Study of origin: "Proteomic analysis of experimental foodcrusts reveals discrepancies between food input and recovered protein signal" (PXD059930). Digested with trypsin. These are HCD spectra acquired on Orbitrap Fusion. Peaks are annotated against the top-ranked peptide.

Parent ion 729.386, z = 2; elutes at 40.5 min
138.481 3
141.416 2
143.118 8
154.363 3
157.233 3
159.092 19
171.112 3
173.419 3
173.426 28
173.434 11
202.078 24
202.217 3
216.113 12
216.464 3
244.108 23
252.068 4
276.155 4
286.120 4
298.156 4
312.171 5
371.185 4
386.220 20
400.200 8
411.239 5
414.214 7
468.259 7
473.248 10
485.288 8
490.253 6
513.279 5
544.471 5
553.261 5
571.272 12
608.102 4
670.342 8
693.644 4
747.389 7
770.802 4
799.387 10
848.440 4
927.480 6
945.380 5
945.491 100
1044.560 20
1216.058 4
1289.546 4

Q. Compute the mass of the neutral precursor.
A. That works out to 1456.757 Da: (m/z − 1.00728) × 2.

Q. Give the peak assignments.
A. y2 +EK (276.155) | y4 +DV (490.253) | y7 +GSL (747.389) | y8 +T (848.440) | y9 +P (945.491) | y9(2+) (473.248) | y10 +V (1044.560) | b2 +GI (171.112) | b4 +GW (414.214) | b5 +V (513.279) | y9-H2O (927.480) | a2 (143.118) | a4 (386.220) | a5 (485.288) | internal GW-CO (216.113) | internal GW (244.108) | internal PTGSLD (571.272) | imm W (159.092)

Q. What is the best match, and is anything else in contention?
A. GIGWVPTGSLDVEK - 0.99

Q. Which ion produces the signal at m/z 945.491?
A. The peak at m/z 945.491 is the ion y9, which here means the last 9 residues (PTGSLDVEK), charge 1+.

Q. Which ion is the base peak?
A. The identity of the m/z 945.491 peak is y9: the last 9 residues (PTGSLDVEK), charge 1+.

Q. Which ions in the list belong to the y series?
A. y2, y4, y7, y8, y9 and y10.

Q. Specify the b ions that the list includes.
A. b2, b4 and b5.